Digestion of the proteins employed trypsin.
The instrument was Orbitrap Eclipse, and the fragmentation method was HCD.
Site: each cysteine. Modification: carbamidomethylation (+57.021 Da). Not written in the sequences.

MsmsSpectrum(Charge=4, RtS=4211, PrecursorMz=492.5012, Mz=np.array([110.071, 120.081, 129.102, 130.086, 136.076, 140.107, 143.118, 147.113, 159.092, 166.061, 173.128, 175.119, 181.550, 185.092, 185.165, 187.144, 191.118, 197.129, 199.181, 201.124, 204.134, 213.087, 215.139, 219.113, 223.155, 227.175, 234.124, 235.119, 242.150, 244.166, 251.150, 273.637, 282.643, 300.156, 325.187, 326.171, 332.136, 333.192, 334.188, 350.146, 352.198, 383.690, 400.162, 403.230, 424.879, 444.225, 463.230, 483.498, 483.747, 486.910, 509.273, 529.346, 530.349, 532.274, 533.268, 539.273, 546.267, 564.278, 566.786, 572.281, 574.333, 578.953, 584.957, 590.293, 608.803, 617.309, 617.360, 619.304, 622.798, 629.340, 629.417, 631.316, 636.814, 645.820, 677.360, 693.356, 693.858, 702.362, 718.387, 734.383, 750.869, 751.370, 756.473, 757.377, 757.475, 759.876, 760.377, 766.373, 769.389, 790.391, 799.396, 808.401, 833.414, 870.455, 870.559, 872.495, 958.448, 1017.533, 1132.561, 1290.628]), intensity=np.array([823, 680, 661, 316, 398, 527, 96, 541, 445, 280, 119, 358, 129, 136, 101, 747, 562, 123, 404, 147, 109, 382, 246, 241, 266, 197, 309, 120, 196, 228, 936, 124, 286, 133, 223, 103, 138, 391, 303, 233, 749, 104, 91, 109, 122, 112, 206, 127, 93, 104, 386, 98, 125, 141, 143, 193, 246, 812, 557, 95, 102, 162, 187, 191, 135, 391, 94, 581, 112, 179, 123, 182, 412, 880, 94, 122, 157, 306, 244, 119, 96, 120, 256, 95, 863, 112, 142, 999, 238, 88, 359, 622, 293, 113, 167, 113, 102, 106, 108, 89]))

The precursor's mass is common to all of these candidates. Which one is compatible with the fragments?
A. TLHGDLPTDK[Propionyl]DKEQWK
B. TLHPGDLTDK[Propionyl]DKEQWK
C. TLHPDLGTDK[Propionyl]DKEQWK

C
A count of matched b and y ions gives 17 for A, 17 for B and 23 for C.

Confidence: 90%
What each peak is:
110.071	imm H
129.102	y1-H2O
130.086	y1-NH3
147.113	y1
159.092	imm W
185.092	internal-PD-CO
187.144	a2
197.129	b2-H2O
213.087	internal-PD
215.139	b2
223.155	internal-LH-CO
235.119	internal-HP
251.150	internal-LH
273.637	b5-H2O 2+
282.643	b5 2+
300.156	internal-DK[Propionyl]
326.171	internal-PDL
333.192	y2
334.188	b3-H2O
350.146	internal-HPD
352.198	b3
444.225	y3-NH3
463.230	internal-LHPD
509.273	y7 2+
539.273	y13 3+
546.267	b5-H2O
564.278	b5
566.786	y8 2+
572.281	y4-H2O
584.957	y14 3+
590.293	y4
617.309	y9 2+
636.814	y10-H2O 2+
645.820	y10 2+
677.360	b6
693.356	y11-H2O 2+
693.858	y11-H2O 2+ isotope
702.362	y11 2+
718.387	y5
734.383	b7
750.869	y12-H2O 2+
751.370	y12-H2O 2+ isotope
759.876	y12 2+
760.377	y12 2+ isotope
799.396	y13-H2O 2+
808.401	y13 2+
833.414	y6
1017.533	y7
1132.561	y8
1290.628	y10